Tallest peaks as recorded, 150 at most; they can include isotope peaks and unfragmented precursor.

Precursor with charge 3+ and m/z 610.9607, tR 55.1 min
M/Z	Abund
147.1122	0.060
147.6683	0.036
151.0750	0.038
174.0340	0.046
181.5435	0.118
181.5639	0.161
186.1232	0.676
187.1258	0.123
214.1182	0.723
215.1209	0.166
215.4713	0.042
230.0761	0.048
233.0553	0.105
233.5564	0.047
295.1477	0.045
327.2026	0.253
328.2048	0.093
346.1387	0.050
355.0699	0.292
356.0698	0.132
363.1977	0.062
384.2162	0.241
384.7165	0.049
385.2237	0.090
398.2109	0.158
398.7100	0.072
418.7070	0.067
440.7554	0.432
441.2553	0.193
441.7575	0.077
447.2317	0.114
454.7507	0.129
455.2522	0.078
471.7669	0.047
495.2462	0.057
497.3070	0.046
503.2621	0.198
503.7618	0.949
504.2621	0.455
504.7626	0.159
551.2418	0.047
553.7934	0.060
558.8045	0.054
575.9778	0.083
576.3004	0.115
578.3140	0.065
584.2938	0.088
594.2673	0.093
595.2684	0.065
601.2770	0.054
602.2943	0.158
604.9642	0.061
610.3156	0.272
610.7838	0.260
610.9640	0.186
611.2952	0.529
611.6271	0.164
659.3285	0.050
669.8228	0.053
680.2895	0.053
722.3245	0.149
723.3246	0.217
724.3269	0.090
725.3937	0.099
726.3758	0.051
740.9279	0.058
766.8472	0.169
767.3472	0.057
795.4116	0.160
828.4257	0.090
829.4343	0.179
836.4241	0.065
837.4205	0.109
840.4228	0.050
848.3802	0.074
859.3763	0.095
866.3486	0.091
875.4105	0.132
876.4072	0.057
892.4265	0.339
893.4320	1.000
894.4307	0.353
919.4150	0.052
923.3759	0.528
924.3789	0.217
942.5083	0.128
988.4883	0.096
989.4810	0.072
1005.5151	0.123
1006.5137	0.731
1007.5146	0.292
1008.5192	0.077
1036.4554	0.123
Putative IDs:
  RKTDFFIGGEEGM[Oxidation]AEK	90%
Formula: C79H123N21O27S | Precursor mass error: -0.8 ppm | Explained intensity: 15% | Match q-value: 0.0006 | Protein match: Nuclear migration protein nudC (Nudc, O35685) | Protein's organism: Mus musculus | Order not shown by the fragments: R1-F6, G9-E10, G12-E15
Fragment assignments:
923.38	y9
924.38	y9 iso1
503.26	b9-NH3++
795.41	b6
398.21	b6++
454.75	b7++
1036.46	y10
1005.52	b9-NH3
576.30	b10++
859.38	y9-CH4SO
866.35	y8
455.25	b7++ iso1
398.71	b6++ iso1
604.96	precursor-H2O+++
147.11	y1
680.29	y6
551.24	y5
Another precursor seems to contribute: NVIGLQM[Oxidation]GTNR (2+, m/z 609.82): b2 214.12, b3 327.20, y4 447.23, b5 497.31, y5 594.27, y6 722.32, y8 892.43

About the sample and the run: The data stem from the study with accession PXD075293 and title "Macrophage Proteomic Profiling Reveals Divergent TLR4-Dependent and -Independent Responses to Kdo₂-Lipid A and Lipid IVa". Sample from Mus musculus. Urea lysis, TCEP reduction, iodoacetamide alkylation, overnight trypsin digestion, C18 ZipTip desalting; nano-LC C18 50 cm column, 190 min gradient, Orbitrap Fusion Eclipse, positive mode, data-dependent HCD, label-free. Protease: trypsin. Note that fragmentation was by HCD.